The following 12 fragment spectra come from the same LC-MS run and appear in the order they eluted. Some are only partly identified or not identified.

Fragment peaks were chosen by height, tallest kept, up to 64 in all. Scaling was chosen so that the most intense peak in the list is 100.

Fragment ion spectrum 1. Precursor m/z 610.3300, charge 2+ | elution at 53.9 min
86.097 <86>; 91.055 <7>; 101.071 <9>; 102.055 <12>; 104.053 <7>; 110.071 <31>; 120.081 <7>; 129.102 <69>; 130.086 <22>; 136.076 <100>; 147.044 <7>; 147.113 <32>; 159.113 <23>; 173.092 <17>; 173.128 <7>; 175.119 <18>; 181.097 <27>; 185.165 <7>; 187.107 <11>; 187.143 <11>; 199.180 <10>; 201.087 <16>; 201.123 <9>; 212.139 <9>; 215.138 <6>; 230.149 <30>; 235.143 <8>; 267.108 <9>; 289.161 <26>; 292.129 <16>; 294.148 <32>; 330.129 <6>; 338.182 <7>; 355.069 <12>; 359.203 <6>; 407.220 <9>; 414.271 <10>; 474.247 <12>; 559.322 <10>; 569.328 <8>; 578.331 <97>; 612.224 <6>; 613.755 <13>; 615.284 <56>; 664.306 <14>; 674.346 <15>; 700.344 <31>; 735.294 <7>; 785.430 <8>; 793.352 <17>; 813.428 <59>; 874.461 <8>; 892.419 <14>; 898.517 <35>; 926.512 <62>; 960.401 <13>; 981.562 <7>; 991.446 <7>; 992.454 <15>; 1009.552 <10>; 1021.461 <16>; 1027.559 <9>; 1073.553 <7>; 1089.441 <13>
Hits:
1. SVMRPELIM[Oxidation]K | secure, 99%
Share of listed intensity explained: 50%
Source protein: V-type proton ATPase 16 kDa proteolipid subunit c (Atp6v0c, P63082)
Measured neutral mass: 1218.645 Da
Peptide ends: one end was not made by the enzyme
Stretches of unproven order: S1-V2, M3-R4, P5-E6
Fragment matches: 147.113 = y1, 294.148 = y2, 187.107 = b2, 474.247 = b4, 700.344 = b6, 813.428 = b7, 407.220 = b7++, 926.512 = b8, 1073.553 = b9, 129.102 = y1-H2O, 130.086 = y1-NH3, 230.149 = y2-CH4SO, 1009.552 = b9-CH4SO, 159.113 = a2, 785.430 = a7, 898.517 = a8, 578.331 = parent-CH4SO++, 86.097 = imm(L/I), 102.055 = imm(E), 104.053 = imm(M)

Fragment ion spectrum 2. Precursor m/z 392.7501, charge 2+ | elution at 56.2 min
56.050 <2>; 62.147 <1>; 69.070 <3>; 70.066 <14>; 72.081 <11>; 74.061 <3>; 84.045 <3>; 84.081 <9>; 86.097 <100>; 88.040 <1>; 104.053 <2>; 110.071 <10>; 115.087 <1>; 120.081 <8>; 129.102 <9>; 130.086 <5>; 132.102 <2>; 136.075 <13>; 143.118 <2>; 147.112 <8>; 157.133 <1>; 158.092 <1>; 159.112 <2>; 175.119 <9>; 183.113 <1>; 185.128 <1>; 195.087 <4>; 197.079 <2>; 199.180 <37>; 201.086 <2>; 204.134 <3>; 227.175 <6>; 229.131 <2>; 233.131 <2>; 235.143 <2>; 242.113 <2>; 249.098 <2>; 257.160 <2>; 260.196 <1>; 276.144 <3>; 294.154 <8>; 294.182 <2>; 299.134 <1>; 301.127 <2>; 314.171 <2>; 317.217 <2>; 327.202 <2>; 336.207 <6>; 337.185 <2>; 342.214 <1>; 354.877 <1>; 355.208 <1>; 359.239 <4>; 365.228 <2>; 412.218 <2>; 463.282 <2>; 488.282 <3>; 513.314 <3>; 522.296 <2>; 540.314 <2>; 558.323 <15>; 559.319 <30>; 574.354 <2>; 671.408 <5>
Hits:
1. LIGPSLGK | probable, 90%
2. ILKPGEK | outside chance, 5%
More than one peptide fits the precursor and some of the fragments.
Share of listed intensity explained: 57%
Source protein: Rab3 GTPase-activating protein catalytic subunit (Rab3gap1, Q80UJ7)
Measured neutral mass: 783.486 Da
Stretches of unproven order: G3-S5
Fragment matches, taking the likeliest candidate: 147.112 = y1, 204.134 = y2, 317.217 = y3, 558.323 = y6, 671.408 = y7, 336.207 = y7++, 227.175 = b2, 129.102 = y1-H2O, 130.086 = y1-NH3, 540.314 = y6-H2O, 327.202 = y7-H2O++, 199.180 = a2, 242.113 = internal-GPS, 70.066 = imm(P), 84.081 = imm(K-NH3), 86.097 = imm(L/I)

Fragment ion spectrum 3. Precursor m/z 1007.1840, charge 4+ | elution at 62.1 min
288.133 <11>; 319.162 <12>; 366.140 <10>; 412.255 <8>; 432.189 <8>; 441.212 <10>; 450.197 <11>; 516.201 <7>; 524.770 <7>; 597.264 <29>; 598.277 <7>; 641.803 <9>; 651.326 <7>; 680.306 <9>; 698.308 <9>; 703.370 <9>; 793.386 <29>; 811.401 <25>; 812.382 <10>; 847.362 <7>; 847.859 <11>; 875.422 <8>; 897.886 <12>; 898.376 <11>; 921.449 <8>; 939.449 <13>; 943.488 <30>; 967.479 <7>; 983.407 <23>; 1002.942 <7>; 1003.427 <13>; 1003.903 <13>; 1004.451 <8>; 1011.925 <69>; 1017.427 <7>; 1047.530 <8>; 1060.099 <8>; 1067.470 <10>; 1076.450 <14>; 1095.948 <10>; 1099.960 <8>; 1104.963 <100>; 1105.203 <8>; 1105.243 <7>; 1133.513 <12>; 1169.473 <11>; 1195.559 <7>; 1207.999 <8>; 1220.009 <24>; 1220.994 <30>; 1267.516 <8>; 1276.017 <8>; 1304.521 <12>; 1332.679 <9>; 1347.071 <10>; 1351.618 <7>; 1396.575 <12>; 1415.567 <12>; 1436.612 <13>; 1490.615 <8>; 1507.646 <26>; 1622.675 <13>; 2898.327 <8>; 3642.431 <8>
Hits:
1. FTGYQTIQQQSSSETEGEGGNTADASSEEEGDRVEDGK at M+2 | secure, 99%
Share of listed intensity explained: 65%
Source protein: Hepatoma-derived growth factor-related protein 3 (Hdgfl3, Q9JMG7)
Measured neutral mass: 4024.707 Da (M+2 peak)
Stretches of unproven order: F1-Q5, S11-E14, G20-N21, S26-E28, G31-D32, R33-E35, D36-K38
Fragment matches: 319.162 = y3, 703.370 = y6, 875.422 = y8, 1004.451 = y9, 1133.513 = y10, 1436.612 = y13, 1507.646 = y14, 1622.675 = y15, 847.362 = y16++, 897.886 = y17++, 983.407 = y19++, 1011.925 = y20++, 1076.450 = y21++, 1104.963 = y22++, 1169.473 = y23++, 1220.009 = y24++, 597.264 = b5, 698.308 = b6, 811.401 = b7, 939.449 = b8, 1195.559 = b10, 1490.615 = y14-NH3, 1002.942 = y20-H2O++, 1003.427 = y20-NH3++, 1095.948 = y22-H2O++, 1276.017 = y25-NH3++, 288.133 = b3-H2O, 680.306 = b6-H2O, 793.386 = b7-H2O, 921.449 = b8-H2O, 1351.618 = b12-H2O, 450.197 = internal-TGYQ, 847.859 = y16++ isotope

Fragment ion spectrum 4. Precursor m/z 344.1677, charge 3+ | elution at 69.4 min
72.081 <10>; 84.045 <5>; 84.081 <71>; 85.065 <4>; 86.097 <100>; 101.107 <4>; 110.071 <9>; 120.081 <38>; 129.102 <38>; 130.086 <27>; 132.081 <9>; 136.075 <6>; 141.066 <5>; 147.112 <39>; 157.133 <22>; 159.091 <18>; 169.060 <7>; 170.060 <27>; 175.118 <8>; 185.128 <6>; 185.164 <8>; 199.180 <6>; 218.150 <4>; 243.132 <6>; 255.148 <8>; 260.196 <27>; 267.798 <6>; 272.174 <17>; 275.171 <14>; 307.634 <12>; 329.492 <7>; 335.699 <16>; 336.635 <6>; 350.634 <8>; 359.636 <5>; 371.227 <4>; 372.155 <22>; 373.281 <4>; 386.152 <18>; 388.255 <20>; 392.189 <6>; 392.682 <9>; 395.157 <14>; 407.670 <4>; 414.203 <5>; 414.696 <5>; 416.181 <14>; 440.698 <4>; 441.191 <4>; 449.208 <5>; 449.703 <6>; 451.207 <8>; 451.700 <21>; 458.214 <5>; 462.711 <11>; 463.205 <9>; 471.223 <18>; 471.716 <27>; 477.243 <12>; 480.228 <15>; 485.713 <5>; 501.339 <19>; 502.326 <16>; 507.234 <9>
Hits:
1. ANPPYDEPK | outside chance, 25%
Measured neutral mass: 1029.481 Da
Fragment matches: 147.112 = y1, 480.228 = y8++, 129.102 = y1-H2O, 130.086 = y1-NH3, 414.203 = y7-H2O++, 414.696 = y7-NH3++, 471.223 = y8-H2O++, 471.716 = y8-NH3++, 169.060 = b2-NH3, 255.148 = a3, 84.045 = imm(E-H2O), 84.081 = imm(K-NH3), 101.107 = imm(K), 136.075 = imm(Y)

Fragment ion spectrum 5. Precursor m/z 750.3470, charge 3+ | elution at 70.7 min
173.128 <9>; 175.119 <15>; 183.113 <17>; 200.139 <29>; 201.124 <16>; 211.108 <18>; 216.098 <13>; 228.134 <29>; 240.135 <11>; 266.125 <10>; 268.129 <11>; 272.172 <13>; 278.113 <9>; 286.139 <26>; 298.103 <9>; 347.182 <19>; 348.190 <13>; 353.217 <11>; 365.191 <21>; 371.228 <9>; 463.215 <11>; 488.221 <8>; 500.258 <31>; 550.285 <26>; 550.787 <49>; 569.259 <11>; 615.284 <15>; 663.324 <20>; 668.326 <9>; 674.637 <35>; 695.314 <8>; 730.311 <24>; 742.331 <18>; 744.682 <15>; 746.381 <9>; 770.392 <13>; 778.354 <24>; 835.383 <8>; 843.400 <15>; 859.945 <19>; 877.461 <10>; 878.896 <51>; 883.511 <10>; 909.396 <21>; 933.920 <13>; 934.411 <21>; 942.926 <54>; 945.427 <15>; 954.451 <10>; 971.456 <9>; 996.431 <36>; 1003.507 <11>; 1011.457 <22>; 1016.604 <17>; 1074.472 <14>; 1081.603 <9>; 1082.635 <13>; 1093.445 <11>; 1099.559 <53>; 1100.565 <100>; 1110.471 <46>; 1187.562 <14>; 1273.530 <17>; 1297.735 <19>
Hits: unidentified
Measured neutral mass: 2248.019 Da

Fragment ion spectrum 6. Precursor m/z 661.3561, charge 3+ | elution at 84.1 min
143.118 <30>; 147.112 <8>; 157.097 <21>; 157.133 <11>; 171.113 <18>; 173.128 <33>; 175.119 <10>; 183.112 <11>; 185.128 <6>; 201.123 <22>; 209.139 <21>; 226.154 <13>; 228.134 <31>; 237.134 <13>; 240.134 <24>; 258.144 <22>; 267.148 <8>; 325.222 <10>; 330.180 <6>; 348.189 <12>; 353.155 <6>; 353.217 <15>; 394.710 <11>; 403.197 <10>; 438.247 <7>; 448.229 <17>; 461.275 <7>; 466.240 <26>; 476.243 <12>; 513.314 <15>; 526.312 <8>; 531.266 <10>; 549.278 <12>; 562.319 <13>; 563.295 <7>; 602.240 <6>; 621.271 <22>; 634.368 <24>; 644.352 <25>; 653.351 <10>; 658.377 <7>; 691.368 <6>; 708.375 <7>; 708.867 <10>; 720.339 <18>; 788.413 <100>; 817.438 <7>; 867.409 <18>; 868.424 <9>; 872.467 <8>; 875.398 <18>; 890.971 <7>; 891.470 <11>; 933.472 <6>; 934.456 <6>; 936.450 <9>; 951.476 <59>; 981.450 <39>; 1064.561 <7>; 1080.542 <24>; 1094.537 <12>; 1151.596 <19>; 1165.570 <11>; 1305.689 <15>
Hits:
1. VTFSLQPKPDDNLTIHR at M+1 | probable, 90%
Share of listed intensity explained: 21%
Source protein: von Willebrand factor A domain-containing protein 5A (AW551984, Q8BGF0)
Measured neutral mass: 1981.046 Da (M+1 peak)
Stretches of unproven order: V1-T2, S4-Q6, P7-K8, P9-L13, T14-H16
Fragment matches: 175.119 = y1, 526.312 = y4, 1080.542 = y9, 1305.689 = y11, 653.351 = y11++, 817.438 = y14++, 890.971 = y15++, 201.123 = b2, 348.189 = b3, 644.352 = y11-H2O++, 708.375 = y12-H2O++, 708.867 = y12-NH3++, 183.112 = b2-H2O, 330.180 = b3-H2O, 173.128 = a2, 891.470 = y15++ isotope

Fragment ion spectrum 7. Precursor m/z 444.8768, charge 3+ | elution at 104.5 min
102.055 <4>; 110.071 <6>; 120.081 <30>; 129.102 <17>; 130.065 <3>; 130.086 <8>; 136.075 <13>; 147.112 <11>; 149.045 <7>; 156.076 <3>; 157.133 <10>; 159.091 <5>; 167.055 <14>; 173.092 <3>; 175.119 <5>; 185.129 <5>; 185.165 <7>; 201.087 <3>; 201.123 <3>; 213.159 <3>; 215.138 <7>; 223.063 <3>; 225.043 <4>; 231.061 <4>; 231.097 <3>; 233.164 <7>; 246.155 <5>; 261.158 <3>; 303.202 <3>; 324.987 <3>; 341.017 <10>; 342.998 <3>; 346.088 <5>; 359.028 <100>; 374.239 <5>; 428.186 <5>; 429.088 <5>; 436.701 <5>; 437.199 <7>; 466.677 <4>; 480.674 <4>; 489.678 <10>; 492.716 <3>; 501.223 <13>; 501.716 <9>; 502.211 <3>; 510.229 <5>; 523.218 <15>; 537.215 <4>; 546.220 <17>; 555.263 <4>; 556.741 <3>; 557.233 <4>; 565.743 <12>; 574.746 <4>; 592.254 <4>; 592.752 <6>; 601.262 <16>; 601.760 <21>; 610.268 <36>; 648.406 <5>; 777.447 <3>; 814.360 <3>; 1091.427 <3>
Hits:
1. IAEESNFPFIK with a calcium ion in place of two protons (+37.947 Da) (unlocalised) | outside chance, 35%
Measured neutral mass: 1331.609 Da
Fragment matches: 147.112 = y1, 510.229 = y8++, 574.746 = y9++, 610.268 = y10++, 185.129 = b2, 129.102 = y1-H2O, 130.086 = y1-NH3, 501.223 = y8-H2O++, 501.716 = y8-NH3++, 565.743 = y9-H2O++, 601.262 = y10-H2O++, 601.760 = y10-NH3++, 157.133 = a2, 102.055 = imm(E), 120.081 = imm(F)

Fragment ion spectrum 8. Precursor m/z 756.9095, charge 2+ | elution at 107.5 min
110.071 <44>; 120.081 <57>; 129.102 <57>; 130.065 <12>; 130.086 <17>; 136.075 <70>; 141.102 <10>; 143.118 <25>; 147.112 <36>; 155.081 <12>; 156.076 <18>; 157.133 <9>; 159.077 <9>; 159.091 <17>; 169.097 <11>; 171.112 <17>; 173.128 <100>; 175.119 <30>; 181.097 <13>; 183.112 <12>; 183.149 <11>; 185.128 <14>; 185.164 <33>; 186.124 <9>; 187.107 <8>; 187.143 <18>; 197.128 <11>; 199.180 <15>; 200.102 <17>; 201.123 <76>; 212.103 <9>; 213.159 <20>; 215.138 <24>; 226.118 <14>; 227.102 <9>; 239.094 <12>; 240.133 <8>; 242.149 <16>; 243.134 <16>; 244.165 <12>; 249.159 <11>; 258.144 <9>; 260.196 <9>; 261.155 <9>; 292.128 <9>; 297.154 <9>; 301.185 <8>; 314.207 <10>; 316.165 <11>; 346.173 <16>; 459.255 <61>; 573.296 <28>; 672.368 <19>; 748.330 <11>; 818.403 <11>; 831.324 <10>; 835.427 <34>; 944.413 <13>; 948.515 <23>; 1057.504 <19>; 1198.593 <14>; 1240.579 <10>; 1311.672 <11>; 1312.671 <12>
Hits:
1. TVLSYLYVNPTNK at M+1 | secure, 99%
Share of listed intensity explained: 49%
Source protein: VPS10 domain-containing receptor SorCS3 (Sorcs3, Q8VI51)
Measured neutral mass: 1511.804 Da (M+1 peak)
Stretches of unproven order: T1-V2, S4-Y5, P10-T11
Fragment matches: 147.112 = y1, 261.155 = y2, 459.255 = y4, 573.296 = y5, 672.368 = y6, 835.427 = y7, 948.515 = y8, 1198.593 = y10, 201.123 = b2, 314.207 = b3, 129.102 = y1-H2O, 130.086 = y1-NH3, 818.403 = y7-NH3, 183.112 = b2-H2O, 173.128 = a2, 185.164 = internal-VL-CO, 212.103 = internal-NP, 213.159 = internal-VL, 136.075 = imm(Y)

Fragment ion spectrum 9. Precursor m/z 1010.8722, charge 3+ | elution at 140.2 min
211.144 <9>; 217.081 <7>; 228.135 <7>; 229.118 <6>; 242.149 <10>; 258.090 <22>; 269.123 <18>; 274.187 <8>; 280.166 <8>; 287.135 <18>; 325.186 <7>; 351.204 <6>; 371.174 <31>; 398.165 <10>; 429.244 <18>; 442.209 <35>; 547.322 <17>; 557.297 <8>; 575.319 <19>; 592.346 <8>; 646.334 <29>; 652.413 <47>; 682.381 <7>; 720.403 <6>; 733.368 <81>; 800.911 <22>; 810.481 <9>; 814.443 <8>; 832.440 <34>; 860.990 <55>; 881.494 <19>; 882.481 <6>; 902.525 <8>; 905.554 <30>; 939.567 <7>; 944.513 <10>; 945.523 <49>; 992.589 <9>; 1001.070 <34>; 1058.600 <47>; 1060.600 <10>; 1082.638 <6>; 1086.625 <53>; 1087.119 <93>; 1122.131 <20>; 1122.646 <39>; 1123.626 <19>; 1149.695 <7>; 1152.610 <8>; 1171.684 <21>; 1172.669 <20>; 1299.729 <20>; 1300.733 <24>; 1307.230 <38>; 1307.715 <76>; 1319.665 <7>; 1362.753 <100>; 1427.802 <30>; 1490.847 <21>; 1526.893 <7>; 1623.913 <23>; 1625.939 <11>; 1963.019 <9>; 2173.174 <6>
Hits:
1. AQSEPC[Carbamidomethyl]LAPVGDLSLKPLC[Carbamidomethyl]SPGVPPALVR at M+2 | probable, 90%
Share of listed intensity explained: 26%
Source protein: SH2 domain-containing protein 5 (Sh2d5, Q8JZW5)
Measured neutral mass: 3029.595 Da (M+2 peak)
Stretches of unproven order: A1-S3, E4-L7, A8-D12, L13-L15, P17-L18, P21-V23, P24-L27, V28-R29
Fragment matches: 274.187 = y2, 652.413 = y6, 905.554 = y9, 992.589 = y10, 1152.610 = y11, 1362.753 = y13, 1490.847 = y14, 902.525 = y17++, 1122.131 = y22++, 287.135 = b3, 269.123 = b3-H2O, 398.165 = b4-H2O, 325.186 = internal-APVG, 351.204 = internal-PGVP, 371.174 = internal-PC[Carbamidomethyl]L, 442.209 = internal-PC[Carbamidomethyl]LA

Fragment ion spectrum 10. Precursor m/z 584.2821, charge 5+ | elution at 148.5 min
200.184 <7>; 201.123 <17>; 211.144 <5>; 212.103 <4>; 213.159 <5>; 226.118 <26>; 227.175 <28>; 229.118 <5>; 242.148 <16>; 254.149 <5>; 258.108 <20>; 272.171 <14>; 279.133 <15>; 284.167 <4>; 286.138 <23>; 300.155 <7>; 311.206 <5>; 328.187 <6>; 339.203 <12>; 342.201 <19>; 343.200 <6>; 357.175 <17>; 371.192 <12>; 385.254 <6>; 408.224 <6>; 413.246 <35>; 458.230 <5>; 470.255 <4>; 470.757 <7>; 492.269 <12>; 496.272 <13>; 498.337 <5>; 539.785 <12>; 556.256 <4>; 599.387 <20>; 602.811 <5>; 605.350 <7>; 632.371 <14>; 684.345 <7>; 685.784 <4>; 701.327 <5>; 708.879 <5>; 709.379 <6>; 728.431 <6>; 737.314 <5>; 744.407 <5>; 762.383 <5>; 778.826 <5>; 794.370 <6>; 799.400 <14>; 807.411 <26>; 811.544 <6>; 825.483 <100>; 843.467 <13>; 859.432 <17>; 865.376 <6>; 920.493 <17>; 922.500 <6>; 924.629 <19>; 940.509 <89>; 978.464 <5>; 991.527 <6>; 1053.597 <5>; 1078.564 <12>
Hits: none found
Measured neutral mass: 2916.374 Da

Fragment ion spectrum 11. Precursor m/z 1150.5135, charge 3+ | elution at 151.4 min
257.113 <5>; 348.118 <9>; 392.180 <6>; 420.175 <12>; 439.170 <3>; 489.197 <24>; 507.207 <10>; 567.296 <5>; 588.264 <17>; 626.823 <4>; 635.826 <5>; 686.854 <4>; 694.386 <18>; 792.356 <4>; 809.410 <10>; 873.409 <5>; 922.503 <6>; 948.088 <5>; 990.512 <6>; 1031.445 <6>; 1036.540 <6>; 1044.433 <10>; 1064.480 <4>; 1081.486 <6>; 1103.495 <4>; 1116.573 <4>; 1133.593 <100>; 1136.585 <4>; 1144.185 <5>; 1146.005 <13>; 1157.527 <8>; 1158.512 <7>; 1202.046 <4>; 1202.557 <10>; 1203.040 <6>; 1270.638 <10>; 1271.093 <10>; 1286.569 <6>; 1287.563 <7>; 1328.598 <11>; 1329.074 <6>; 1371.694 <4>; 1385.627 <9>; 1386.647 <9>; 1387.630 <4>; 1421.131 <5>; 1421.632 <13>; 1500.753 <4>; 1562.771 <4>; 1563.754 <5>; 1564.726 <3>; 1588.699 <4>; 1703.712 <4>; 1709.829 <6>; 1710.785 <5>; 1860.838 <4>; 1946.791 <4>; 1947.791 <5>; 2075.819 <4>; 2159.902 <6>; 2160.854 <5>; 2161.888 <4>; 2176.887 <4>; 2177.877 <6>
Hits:
1. M[Oxidation]TLRSSEQATVADHN[Deamidated]SNDSVLQEC[Carbamidomethyl]NVENQR | outside chance, 10%
2. GFHM[Oxidation]EC[Carbamidomethyl]C[Carbamidomethyl]DPPLTRMPKGMWIC[Carbamidomethyl]QIC[Carbamidomethyl]RPR | outside chance, 10%
3. M[Oxidation]TLRSSEQATVADHNSN[Deamidated]DSVLQEC[Carbamidomethyl]NVENQR | outside chance, 10%
Measured neutral mass: 3448.519 Da
Fragment matches, taking the likeliest candidate: 873.409 = b16++, 1031.445 = b19++, 1158.512 = y9-H2O, 1103.495 = b10-H2O

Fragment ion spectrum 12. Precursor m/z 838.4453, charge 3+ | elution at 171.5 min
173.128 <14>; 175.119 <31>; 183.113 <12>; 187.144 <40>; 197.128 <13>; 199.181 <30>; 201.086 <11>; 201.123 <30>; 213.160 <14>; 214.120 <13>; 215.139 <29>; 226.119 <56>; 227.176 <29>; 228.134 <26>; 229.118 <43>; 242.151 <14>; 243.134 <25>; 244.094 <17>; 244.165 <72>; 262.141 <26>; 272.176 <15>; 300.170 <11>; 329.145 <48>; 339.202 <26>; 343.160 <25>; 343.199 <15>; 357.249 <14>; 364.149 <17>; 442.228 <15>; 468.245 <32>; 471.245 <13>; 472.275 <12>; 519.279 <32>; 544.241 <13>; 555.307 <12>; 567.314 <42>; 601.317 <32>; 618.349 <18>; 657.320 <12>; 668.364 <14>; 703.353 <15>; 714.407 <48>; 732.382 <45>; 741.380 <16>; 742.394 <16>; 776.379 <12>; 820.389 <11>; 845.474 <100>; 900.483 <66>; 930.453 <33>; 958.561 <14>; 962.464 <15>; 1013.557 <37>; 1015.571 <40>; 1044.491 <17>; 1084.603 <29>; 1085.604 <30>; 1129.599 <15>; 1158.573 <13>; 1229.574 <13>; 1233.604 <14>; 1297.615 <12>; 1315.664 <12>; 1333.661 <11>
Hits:
1. VNDLLWNADSSVLAIWLEDLPK at M+2 | secure, 98%
Share of listed intensity explained: 31%
Source protein: Elongator complex protein 1 (Elp1, Q7TT37)
Measured neutral mass: 2512.314 Da (M+2 peak)
Stretches of unproven order: V1-N2, W6-L13, P21-K22
Fragment matches: 244.165 = y2, 357.249 = y3, 472.275 = y4, 601.317 = y5, 714.407 = y6, 900.483 = y7, 1013.557 = y8, 1084.603 = y9, 214.120 = b2, 329.145 = b3, 442.228 = b4, 555.307 = b5, 1297.615 = b12-NH3, 343.160 = internal-NDL, 471.245 = internal-LEDL, 544.241 = internal-WLED, 1085.604 = y9 isotope

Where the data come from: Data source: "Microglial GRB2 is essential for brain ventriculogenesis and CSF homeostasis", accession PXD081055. The specimen is from Mus musculus. Conditions of this sample: material: whole brain; genotype: microglia-specific Grb2 knockout (Cx3cr1-Cre Grb2 fl/fl); health: hydrocephalus. Proteolytic enzyme: trypsin. Acquired on Q Exactive Plus with HCD.